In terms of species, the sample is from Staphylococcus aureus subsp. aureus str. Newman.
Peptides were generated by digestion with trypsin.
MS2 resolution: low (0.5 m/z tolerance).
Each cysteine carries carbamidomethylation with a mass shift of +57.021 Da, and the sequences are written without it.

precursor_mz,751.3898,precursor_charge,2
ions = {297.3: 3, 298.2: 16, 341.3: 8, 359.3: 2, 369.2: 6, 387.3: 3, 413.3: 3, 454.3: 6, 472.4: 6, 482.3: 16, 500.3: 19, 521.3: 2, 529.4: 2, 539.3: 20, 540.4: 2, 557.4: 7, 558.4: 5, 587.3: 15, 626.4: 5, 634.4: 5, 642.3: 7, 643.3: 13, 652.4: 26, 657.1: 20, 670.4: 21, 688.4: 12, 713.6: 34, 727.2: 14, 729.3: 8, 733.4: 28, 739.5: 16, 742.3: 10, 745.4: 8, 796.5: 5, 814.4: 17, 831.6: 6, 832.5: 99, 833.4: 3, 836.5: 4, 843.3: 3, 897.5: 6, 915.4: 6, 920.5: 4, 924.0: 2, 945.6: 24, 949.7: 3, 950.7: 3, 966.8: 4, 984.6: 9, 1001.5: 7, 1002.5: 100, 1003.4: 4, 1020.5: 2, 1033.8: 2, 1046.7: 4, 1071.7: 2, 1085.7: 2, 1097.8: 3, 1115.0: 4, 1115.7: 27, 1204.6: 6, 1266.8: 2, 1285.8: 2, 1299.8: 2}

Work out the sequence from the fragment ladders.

The precursor m/z of 751.3898 at charge 2+ translates to a neutral mass of 1500.765 Da.

y series from the C-terminal end, starting value H2O + H+ (19.018):
y ion 298.2: +279.2 = residues not identified by this step
y ion 413.3: +115.1 = D
y ion 587.3: +174.0 = tentatively S + S
y ion 688.4: +101.1 = T
y ion 745.4: +57.0 = G
y ion 832.5: +87.1 = S
y ion 945.6: +113.1 = L/I
y ion 1002.5: +56.9 = G
y ion 1115.7: +113.2 = L/I
y ion 1285.8: +170.1 = perhaps A + V, or G + L/I (order unknown)
The whole peptide (MH+) lies 216.0 above the last y ion, matching perhaps D + T, or E + S (order unknown)

We read the b series from the N-terminus, starting from a proton (1.007):
b ion 387.3: +386.3 = residues not identified by this step
b ion 557.4: +170.1 = perhaps A + V, or G + L/I (order unknown)
b ion 670.4: +113.0 = L/I
b ion 915.4: +245.0 = perhaps M + N (order unknown)
b ion 1204.6: +289.2 = perhaps C(+57.02) + E (order unknown)
MH+ minus water minus the last b ion: 279.2 = residues not identified by this step

That gives (216.0 Da)(170.1 Da)LGLSGT(174.0 Da)D(279.2 Da); these steps do not settle the rest. Any L could be I.

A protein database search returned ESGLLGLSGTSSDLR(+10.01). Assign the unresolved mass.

- ES: calculated 216.075, observed 216.0
- GL: calculated 170.106, observed 170.1
- SS: calculated 174.064, observed 174.0
- LR(+10.01): calculated 279.193, observed 279.2
The peptide's calculated mass is 1500.766 Da.

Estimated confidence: 99%
Fragment matches: y_2 (298.2) | y_3 (413.3) | y_5 (587.3) | y_6 (688.4) | y_7 (745.4) | y_8 (832.5) | y_9 (945.6) | y_10 (1002.5) | y_11 (1115.7) | y_13 (1285.8) | y_13++ (643.3) | b_4 (387.3) | b_6 (557.4) | b_7 (670.4) | b_10 (915.4) | b_13 (1204.6) | b_4-H2O (369.2) | b_6-H2O (539.3) | b_7-H2O (652.4) | b_8-H2O (739.5) | b_9-H2O (796.5) | b_10-H2O (897.5) | b_12-H2O (1071.7) | b_14-H2O (1299.8) | a_4 (359.3) | a_5 (472.4) | a_6 (529.4) | b_5-H2O or y_4-H2O (482.3) | y_4 or b_5 (500.3) | b_9 or y_8-H2O (814.4) | b_11-H2O or y_10-H2O (984.6) | precursor-H2O++ (742.3) | b_6-H2O M+1 (540.4) | y_8 M+1 (833.4) | y_10 M+1 (1003.4)